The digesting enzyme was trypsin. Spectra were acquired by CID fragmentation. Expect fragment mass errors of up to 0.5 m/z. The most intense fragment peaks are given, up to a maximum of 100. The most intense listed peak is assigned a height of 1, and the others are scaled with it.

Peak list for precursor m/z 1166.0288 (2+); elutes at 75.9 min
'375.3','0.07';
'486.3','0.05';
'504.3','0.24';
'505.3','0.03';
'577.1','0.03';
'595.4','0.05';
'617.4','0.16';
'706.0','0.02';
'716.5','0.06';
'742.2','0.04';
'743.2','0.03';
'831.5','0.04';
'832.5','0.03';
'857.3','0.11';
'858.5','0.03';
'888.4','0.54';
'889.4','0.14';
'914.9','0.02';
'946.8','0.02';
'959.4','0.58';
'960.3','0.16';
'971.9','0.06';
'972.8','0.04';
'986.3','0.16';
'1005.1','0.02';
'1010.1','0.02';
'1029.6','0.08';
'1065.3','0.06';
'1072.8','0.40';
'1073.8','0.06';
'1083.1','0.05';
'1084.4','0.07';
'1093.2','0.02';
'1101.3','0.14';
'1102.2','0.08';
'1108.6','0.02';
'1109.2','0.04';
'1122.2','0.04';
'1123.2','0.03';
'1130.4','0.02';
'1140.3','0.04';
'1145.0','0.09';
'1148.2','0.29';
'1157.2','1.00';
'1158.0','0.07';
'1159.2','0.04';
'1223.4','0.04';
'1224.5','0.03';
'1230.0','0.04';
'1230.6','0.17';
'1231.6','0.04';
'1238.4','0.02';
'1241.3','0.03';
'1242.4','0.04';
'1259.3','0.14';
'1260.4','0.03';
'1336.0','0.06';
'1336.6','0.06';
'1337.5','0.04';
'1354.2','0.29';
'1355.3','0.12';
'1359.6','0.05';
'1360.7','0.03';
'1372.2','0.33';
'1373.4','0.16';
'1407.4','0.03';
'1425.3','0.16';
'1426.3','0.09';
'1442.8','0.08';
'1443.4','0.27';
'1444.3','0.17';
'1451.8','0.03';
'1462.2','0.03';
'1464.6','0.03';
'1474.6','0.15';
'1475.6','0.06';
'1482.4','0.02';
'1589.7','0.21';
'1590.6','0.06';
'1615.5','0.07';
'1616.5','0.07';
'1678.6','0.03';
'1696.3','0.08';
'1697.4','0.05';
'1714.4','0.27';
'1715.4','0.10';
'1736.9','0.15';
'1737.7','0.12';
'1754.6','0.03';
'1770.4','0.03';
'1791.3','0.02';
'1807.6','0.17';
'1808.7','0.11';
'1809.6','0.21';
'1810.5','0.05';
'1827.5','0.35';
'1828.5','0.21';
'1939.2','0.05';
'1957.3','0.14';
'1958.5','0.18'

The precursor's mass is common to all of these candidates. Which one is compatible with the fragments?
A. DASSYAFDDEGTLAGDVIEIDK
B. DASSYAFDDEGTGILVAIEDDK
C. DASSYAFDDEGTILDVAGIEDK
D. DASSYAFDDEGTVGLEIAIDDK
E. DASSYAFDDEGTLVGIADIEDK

Choose A, DASSYAFDDEGTLAGDVIEIDK.

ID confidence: 0.99
Explained peaks:
1157.2: parent-H2O++
959.4: y9
888.4: y8
1072.8: y20++ or y10
1827.5: b18
1372.2: b13
1354.2: b13-H2O
1443.4: b14
1714.4: b17
504.3: y4
1828.5: b18 isotope
1809.6: b18-H2O
1589.7: y15
1444.3: b14 isotope
1807.6: y17
1230.6: y12
986.3: y18++
617.4: y5
960.3: y9 isotope
1373.4: b13 isotope
1474.6: y14
1736.9: y16
1259.3: b12
889.4: y8 isotope
1101.3: b10
1737.7: y16 isotope
1355.3: b13-H2O isotope
857.3: b8
1808.7: y17 isotope
1715.4: b17 isotope
1029.6: y19++
1102.2: b10 isotope
1615.5: b16
1616.5: b16 isotope
1590.6: y15 isotope
1475.6: y14 isotope
1359.6: y13
1810.5: b18-H2O isotope
486.3: y4-H2O
831.5: y7
742.2: b7
1231.6: y12 isotope
1140.3: b11-H2O
577.1: b6-H2O
1260.4: b12 isotope
832.5: y7 isotope
858.5: b8 isotope
1241.3: b12-H2O
505.3: y4 isotope
1360.7: y13 isotope
1482.4: b15-H2O
1108.6: y21++